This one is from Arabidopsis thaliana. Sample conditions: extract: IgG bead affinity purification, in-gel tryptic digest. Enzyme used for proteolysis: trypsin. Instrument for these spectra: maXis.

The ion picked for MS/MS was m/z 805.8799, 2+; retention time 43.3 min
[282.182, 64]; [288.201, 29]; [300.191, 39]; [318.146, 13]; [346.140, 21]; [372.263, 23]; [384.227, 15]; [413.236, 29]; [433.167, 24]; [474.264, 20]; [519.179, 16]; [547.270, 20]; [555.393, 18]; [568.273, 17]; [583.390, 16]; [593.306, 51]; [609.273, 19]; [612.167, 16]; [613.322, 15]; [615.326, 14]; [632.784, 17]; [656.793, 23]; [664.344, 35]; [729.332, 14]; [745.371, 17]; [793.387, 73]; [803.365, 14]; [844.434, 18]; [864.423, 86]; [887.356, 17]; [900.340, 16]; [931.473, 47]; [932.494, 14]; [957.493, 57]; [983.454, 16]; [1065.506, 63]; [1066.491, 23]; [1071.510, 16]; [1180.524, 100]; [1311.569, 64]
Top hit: LSVMDSNAEASSMIR, probability 0.99
Elemental formula: C64H111N19O25S2
Theoretical neutral mass: 1609.7440 Da
Precursor mass error: +0.8 ppm
Bond coverage: 8 of 14
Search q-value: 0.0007
Identified fragments:
282.182: b3-H2O
288.201: y2
300.191: b3
318.146: internal SVM
346.140: internal VMD
593.306: y5
664.344: y6
793.387: y7
864.423: y8
1065.506: y10
1180.524: y11
1311.569: y12